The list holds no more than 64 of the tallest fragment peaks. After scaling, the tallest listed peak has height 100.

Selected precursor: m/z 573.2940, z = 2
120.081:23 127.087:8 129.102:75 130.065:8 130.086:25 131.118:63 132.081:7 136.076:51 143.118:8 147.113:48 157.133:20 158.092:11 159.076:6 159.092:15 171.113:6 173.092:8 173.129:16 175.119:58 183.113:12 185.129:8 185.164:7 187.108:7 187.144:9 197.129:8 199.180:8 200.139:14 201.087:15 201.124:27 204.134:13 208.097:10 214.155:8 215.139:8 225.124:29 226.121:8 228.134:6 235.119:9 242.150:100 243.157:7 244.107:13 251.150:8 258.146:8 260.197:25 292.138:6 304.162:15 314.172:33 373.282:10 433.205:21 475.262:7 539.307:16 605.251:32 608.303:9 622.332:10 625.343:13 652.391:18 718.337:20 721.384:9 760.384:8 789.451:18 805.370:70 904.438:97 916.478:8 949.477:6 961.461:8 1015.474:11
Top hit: LQVSLGDEER
Est. probability: 0.70
Runners-up: IQVSLGDEER (prob. 0.30)
Measured neutral mass: 1144.573 Da
Peak annotations, taking the likeliest candidate:
- y1-NH3, 158.092
- y1, 175.119
- a2, 214.155
- b2-NH3, 225.124
- b2, 242.150
- SLG internal, 258.146
- y2, 304.162
- y3, 433.205
- y5, 605.251
- y6, 718.337
- y7, 805.370
- y8, 904.438
- y9-NH3, 1015.474

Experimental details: Protein cleavage by trypsin. Acquisition: HCD on Q Exactive HF.